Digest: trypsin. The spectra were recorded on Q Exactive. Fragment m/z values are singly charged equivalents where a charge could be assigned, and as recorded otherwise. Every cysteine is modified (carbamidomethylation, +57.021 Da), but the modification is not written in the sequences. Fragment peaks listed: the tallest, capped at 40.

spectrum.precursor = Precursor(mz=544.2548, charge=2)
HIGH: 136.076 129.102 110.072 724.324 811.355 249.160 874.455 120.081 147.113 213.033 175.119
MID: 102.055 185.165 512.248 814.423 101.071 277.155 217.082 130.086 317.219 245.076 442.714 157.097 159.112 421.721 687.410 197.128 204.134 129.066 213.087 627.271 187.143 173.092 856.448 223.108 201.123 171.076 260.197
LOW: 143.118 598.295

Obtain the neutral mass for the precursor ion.
1086.495 Da, i.e. (m/z − 1.00728) × 2.

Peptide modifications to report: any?
Modifications to report: none.

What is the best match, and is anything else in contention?
LYSPDYSSR
Estimated confidence: confident, 99%

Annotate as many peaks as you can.
imm. Y 136.076; y_1 175.119; a_2 249.160; b_2 277.155; y_4 512.248; y_5 627.271; y_6 724.324; y_7 811.355

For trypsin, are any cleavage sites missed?
None.